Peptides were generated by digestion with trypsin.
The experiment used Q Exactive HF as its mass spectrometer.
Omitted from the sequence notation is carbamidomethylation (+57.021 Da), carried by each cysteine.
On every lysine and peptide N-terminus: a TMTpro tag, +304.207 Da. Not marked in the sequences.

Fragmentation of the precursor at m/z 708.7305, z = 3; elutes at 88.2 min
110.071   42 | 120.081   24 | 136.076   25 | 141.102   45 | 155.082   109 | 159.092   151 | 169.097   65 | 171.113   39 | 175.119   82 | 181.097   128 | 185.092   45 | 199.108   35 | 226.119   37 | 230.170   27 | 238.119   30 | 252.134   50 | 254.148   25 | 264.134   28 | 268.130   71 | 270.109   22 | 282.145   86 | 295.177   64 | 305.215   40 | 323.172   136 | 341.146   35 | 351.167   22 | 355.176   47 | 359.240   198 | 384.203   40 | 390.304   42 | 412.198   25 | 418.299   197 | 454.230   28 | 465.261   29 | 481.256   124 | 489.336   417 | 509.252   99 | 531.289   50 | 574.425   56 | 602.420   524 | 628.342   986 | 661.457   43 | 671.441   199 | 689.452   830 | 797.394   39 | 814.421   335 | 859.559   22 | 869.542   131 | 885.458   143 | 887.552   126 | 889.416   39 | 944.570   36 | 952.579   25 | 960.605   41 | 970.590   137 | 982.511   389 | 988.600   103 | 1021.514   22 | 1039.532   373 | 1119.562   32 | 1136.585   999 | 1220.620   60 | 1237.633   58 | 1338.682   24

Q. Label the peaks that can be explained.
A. y1 175.119; y3 359.240; y5 531.289; y6 628.342; y7 814.421; y8 885.458; y9 982.511; y10 1039.532; y11 1136.585; y12 1237.633; y13 1338.682; b1 418.299; b2 489.336; b3 602.420; b4 689.452; b6 887.552; b7 988.600; y7-NH3 797.394; y10-H2O 1021.514; y11-NH3 1119.562; b4-H2O 671.441; b6-H2O 869.542; b7-H2O 970.590; a1 390.304; a3 574.425; a4 661.457; a6 859.559; a7 960.605; internal PA-CO 141.102; internal PG 155.082; internal PA 169.097; internal PT-CO 171.113; internal PT-H2O 181.097; internal SP 185.092; internal PT 199.108; internal GPA 226.119; internal PGP 252.134; internal PGD 270.109; internal PGPA 323.172; internal PGDA 341.146; internal PAW 355.176; internal GPAW 412.198; internal PTTPG 454.230; internal PGPAW 509.252; immonium W 159.092; tag ion 305.215

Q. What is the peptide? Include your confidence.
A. LAISPTTPGPAWPGDALR
Reliability: high

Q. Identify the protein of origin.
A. Neurochondrin (Ncdn, O35095), residues 445 to 462.

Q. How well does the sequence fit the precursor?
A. The calculated value is m/z 708.7306, and the resulting error is -0.1 ppm.

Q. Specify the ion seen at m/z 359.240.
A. Identity of m/z 359.240: y3 - the last 3 residues (ALR), charge 1+.